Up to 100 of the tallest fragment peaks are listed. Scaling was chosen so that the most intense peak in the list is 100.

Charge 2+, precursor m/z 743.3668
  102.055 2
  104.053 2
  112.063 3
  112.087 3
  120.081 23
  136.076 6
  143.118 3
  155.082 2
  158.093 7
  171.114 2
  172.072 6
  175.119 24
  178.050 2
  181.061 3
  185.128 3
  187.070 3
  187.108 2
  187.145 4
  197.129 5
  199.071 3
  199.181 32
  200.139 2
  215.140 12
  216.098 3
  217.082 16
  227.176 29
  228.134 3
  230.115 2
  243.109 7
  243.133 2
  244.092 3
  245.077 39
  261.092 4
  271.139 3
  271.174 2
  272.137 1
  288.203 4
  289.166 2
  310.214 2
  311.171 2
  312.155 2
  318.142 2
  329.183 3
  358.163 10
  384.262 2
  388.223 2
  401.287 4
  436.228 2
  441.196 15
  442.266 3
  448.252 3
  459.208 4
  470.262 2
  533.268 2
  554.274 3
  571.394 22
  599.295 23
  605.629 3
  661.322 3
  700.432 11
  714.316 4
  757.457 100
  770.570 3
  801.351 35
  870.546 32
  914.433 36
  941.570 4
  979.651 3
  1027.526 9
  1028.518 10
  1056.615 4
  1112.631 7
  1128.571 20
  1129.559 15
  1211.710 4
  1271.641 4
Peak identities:
102.06: immonium E
112.09: immonium R-NH3
120.08: immonium F
136.08: immonium Y
158.09: y1-NH3
175.12: y1
187.15: IT-CO internal
197.13: IT-H2O internal
215.14: IT internal
217.08: a2
243.13: EI internal
245.08: b2
272.14: y2-NH3
289.17: y2
358.16: b3
436.23: y3
441.20: b4-H2O
459.21: b4
554.27: b5-H2O
599.30: y4
714.32: y5
801.35: y6
914.43: y7
1027.53: y8
1128.57: y9
Proposed peptides:
1. DEITLLSDYFNR - almost certain
Calculated mass: 1484.7147 Da
Explained intensity: 44%
Backbone bonds with an ion: 10 of 11
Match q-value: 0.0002
From protein: Methyl-accepting chemotaxis protein (TPE_2149, S6A1F2)
Measured neutral mass: 1484.719 Da
Probable co-eluting peptide: ILLNTQTFSVGNALGEGIIIR, 3+, precursor 743.76. Ions: b2 227.18, y2 288.20, y3 401.29, y5 571.39, y6 700.43, y7 757.46, y8 870.55, y12 1211.71

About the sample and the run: Sample conditions: organism: Treponema pedis; material: cell pellet. Digestion was done with trypsin. The mass spectrometer used for acquisition was Q Exactive.